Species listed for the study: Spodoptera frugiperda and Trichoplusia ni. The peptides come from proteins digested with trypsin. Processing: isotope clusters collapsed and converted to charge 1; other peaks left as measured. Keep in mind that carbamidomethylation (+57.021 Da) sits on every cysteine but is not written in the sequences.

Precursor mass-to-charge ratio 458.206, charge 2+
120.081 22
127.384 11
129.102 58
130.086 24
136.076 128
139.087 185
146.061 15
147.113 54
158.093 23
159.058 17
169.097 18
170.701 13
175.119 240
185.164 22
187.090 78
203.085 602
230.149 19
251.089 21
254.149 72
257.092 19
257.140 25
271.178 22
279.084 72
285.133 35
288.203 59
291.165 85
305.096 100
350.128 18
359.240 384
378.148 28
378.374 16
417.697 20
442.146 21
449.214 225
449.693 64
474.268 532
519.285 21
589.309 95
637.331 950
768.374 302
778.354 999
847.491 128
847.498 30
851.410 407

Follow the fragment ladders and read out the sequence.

At charge 2+, a precursor m/z of 458.206 gives a neutral mass of 914.397 Da.

From a start of water plus a proton (19.018), the y ions read from the C-terminal end:
y1 175.119: +156.101 = R
y2 288.203: +113.084 = L/I
y3 359.240: +71.037 = A
y4 474.268: +115.028 = D
y5 637.331: +163.063 = Y
y6 768.374: +131.043 = M
MH+ - last y ion: 147.03 = M(+15.99)

b series, reading in from the N-terminus, initial value a proton (1.007):
b2 279.084: +278.077 = possibly D + Y, or M + M(+15.99)
b3 442.146: +163.062 = Y

The peptide that matches is M(+15.99)MYDALR, with a calculated mass of 914.399 Da. The ladders do not distinguish L from I.

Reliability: almost certain, 98%
Peak labels: 637.331 (y(5)), 474.268 (y(4)), 359.240 (y(3)), 768.374 (y(6)), 175.119 (y(1)), 136.076 (immonium Y), 279.084 (b(2)), 449.693 (precursor-NH3++), 288.203 (y(2)), 378.148 (b(3)-CH4SO), 158.093 (y(1)-NH3), 271.178 (y(2)-NH3), 442.146 (b(3)), 251.089 (a(2))